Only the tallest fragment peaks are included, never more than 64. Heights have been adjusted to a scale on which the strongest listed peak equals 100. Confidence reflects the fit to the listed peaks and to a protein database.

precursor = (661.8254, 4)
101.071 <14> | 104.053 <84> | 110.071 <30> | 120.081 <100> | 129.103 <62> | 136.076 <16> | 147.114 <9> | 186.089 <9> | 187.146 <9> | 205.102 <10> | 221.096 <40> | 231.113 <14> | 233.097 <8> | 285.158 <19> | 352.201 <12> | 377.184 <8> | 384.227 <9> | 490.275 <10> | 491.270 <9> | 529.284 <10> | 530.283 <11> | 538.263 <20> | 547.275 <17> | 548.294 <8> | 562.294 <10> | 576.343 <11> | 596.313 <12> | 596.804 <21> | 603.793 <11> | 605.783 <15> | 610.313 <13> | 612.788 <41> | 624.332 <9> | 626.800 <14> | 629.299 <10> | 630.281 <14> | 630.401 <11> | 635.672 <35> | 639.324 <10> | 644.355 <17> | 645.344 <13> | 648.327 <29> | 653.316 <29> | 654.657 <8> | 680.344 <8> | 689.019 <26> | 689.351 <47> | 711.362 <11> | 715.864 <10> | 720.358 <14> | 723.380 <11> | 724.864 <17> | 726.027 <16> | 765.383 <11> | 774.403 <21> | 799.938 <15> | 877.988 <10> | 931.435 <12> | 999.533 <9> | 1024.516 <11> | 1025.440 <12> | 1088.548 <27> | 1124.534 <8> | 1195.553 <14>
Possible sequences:
- ITHADGKYLGYGTAVKADEGQFTMA (0.90)
Chemical formula: C117H178N30O38S; Calculated monoisotopic mass: 2643.2639 Da; Matched intensity: 48%; Bonds covered: 11 of 24; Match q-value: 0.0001; Species: Methanococcus maripaludis; Precursor neutral mass: 2643.272 Da; Stretches of unproven order: I1-H3, A4-D5, G6-K7, Y8-L9, G10-Y11, G12-T13, K16-G20, F22-T23, M24-A25
Annotated peaks: 221.096 [y2], 352.201 [b3], 538.263 [b5], 723.380 [b7], 999.533 [b9], 610.313 [b11++], 689.351 [b13++], 724.864 [b14++], 774.403 [b15++], 1024.516 [b20++], 1088.548 [b21++], 726.027 [b21+++], 491.270 [b9-H2O++], 680.344 [b13-H2O++], 715.864 [b14-H2O++], 765.383 [b15-H2O++], 187.146 [a2], 186.089 [GQ internal], 205.102 [TM-CO internal], 233.097 [TM internal], 377.184 [QFT internal], 101.071 [immonium Q], 104.053 [immonium M], 110.071 [immonium H], 120.081 [immonium F], 136.076 [immonium Y]

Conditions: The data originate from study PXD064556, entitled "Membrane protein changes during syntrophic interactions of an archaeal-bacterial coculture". Species listed for the study: Nitratidesulfovibrio vulgaris str. Hildenborough and Methanococcus maripaludis S2. Sample conditions: treatment: monoculture; material: whole cells; medium: CCMA medium, anaerobic, 37 °C; time: stationary phase. Digestion was done with trypsin. Mass spectrometer Orbitrap Exploris 480, fragmentation HCD.